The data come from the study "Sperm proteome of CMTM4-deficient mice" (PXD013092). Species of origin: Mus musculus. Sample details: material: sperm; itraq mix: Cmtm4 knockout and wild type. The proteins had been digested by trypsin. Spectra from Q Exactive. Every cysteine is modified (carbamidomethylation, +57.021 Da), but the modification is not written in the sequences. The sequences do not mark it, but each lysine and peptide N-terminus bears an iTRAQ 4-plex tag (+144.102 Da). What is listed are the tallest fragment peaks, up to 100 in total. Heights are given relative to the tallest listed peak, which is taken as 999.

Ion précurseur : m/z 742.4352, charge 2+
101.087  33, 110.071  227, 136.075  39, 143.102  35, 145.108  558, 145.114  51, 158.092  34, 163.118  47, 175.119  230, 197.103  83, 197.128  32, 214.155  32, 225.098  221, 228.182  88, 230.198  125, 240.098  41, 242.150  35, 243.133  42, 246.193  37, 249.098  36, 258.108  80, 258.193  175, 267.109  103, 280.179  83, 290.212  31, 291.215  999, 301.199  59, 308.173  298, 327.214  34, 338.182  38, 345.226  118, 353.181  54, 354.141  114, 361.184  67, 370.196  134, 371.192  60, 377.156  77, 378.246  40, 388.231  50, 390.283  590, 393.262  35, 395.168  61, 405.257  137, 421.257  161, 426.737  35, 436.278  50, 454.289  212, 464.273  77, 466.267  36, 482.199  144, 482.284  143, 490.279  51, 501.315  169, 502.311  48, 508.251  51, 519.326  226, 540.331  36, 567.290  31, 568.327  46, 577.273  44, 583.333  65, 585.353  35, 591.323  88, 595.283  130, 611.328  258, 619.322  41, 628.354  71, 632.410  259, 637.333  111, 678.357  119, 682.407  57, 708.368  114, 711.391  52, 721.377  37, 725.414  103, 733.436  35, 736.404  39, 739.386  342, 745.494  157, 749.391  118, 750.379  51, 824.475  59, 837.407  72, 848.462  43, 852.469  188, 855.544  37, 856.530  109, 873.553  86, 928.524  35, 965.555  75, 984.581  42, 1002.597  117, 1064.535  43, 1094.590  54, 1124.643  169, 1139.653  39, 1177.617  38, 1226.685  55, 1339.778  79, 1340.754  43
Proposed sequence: LSHEQLLEVK (very high, 99%)
Formula: C61[13C]6H114N16[15N]2O19 | Error: -6.1 ppm | Intensity explained: 67% | Cleavages seen: 9 of 9 | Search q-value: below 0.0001 | Protein: Hexokinase-2 (Hk2, O08528) | Residues: 479-488 | Species: Mus musculus | Order not shown by the fragments: none
Peak labels: 110.071 = Imm-H | 145.108 = cleaved tag | 197.103 = int. SH-CO | 214.155 = int. QL-CO | 225.098 = int. SH | 230.198 = a1 | 240.098 = int. EQ-H2O | 242.150 = int. QL | 243.133 = int. LE | 249.098 = int. HE-H2O | 258.108 = int. EQ | 258.193 = b1 | 267.109 = int. HE | 291.215 = y1 | 327.214 = b2-H2O | 345.226 = b2 | 353.181 = int. EQL-H2O | 354.141 = int. SHE | 370.196 = b5++ | 371.192 = int. EQL | 377.156 = int. HEQ-H2O | 390.283 = y2 | 395.168 = int. HEQ | 426.737 = b6++ | 454.289 = a3 | 464.273 = b3-H2O | 482.199 = int. SHEQ | 482.284 = b3 | 501.315 = y3-H2O | 508.251 = int. HEQL | 519.326 = y3 | 583.333 = a4 | 611.328 = b4 | 632.410 = y4 | 711.391 = a5 | 721.377 = b5-H2O | 733.436 = precursor-H2O++ | 739.386 = b5 | 745.494 = y5 | 824.475 = a6 | 852.469 = b6 | 855.544 = y6-H2O | 856.530 = y6-NH3 | 873.553 = y6 | 965.555 = b7 | 984.581 = y7-H2O | 1002.597 = y7 | 1094.590 = b8 | 1139.653 = y8 | 1226.685 = y9